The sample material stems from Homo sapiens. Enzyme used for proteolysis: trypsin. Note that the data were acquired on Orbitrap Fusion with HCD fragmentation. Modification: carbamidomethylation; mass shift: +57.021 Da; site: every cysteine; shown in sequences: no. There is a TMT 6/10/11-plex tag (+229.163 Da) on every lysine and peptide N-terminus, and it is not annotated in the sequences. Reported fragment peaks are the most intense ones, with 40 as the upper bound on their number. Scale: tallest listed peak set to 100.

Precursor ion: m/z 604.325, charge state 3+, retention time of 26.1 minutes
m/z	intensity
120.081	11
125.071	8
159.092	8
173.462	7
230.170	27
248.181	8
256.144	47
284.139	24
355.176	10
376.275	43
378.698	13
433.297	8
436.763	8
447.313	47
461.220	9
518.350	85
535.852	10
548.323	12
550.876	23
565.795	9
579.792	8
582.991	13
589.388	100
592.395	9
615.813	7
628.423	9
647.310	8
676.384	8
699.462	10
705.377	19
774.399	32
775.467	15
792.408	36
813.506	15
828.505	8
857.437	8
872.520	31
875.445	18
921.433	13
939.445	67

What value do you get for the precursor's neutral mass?
With 1.00728 as the proton mass, (m/z − 1.00728) × 3 = 1809.953 Da.

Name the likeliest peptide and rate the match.
1. WTSTSM[+15.9949]PWAAAK [0.99]

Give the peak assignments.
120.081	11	unassigned
125.071	8	unassigned
159.092	8	imm W
173.462	7	unassigned
230.170	27	whole tag
248.181	8	unassigned
256.144	47	PW-CO internal
284.139	24	PW internal
355.176	10	PWA internal
376.275	43	y1
378.698	13	unassigned
433.297	8	unassigned
436.763	8	y6++
447.313	47	y2
461.220	9	unassigned
518.350	85	y3
535.852	10	unassigned
548.323	12	unassigned
550.876	23	unassigned
565.795	9	unassigned
579.792	8	unassigned
582.991	13	precursor-CH4SO+++
589.388	100	y4
592.395	9	unassigned
615.813	7	unassigned
628.423	9	unassigned
647.310	8	unassigned
676.384	8	unassigned
699.462	10	unassigned
705.377	19	b4
774.399	32	b5-H2O
775.467	15	y5
792.408	36	b5
813.506	15	unassigned
828.505	8	unassigned
857.437	8	unassigned
872.520	31	y6
875.445	18	b6-CH4SO
921.433	13	b6-H2O
939.445	67	b6

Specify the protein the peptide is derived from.
Isoaspartyl peptidase/L-asparaginase (ASRGL1, Q7L266), residues 278 to 289.

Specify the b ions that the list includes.
b4, b5 and b6.

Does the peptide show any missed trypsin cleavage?
None present.